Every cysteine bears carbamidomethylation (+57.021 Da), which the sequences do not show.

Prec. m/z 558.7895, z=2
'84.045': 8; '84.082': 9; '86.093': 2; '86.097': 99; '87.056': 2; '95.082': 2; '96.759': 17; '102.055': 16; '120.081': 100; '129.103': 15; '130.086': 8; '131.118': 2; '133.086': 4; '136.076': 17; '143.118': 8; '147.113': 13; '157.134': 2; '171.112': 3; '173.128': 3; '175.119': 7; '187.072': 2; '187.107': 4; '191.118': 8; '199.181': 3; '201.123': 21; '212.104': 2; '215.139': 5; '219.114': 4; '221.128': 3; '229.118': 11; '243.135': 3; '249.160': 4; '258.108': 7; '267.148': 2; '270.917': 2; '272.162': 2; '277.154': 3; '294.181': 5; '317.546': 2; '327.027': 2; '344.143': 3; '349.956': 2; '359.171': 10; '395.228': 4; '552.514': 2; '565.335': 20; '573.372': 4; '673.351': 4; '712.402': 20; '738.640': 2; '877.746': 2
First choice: EGAFFGLTFK, 99%
PTMs: none
Precursor error: -0.6 ppm
Bonds covered: 7 of 9
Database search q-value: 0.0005
Source protein: FERM domain-containing protein (TRIADDRAFT_29123, B3S533)
Fragment matches: 84.045: imm E-H2O, 84.082: imm K-NH3, 86.097: imm L/I, 102.055: a1, 120.081: imm F, 129.103: y1-H2O, 130.086: y1-NH3, 143.118: internal GL-CO, 147.113: y1, 171.112: internal GL, 187.072: b2, 191.118: internal AF-CO, 215.139: internal LT, 219.114: internal AF, 258.108: b3, 272.162: internal GLT, 277.154: y2-NH3, 294.181: y2, 395.228: y3, 565.335: y5, 712.402: y6

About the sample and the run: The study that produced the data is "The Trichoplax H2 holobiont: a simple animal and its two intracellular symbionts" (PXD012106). Organism(s): Trichoplax sp. H2. Sample details: material: whole animals. Enzyme used for proteolysis: trypsin. MS2 spectra: HCD, acquired on Q Exactive.